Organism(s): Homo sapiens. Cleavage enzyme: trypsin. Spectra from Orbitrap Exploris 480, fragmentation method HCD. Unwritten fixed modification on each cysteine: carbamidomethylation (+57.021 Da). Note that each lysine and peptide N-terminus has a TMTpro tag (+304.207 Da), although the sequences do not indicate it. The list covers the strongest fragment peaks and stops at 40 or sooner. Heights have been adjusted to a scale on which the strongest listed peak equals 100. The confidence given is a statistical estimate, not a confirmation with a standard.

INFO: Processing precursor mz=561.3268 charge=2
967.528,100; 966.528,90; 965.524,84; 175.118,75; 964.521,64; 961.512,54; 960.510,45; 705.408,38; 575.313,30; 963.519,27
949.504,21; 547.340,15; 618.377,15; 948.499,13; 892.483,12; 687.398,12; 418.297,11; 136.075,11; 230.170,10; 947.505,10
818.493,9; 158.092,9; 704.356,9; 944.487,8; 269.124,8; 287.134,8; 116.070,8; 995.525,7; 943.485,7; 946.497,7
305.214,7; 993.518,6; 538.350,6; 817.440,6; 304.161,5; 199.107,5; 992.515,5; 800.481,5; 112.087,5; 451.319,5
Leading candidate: LEASIER 0.50; alternatively IEASLER 0.50
Leucine and isoleucine cannot be told apart here.
Peaks accounted for (top candidate):
112.09: immonium R-NH3
158.09: y1-NH3
175.12: y1
287.13: y2-NH3
304.16: y2
305.21: tag ion
418.30: b1
547.34: b2
575.31: y5
618.38: b3
687.40: b4-H2O
704.36: y6
705.41: b4
800.48: b5-H2O
818.49: b5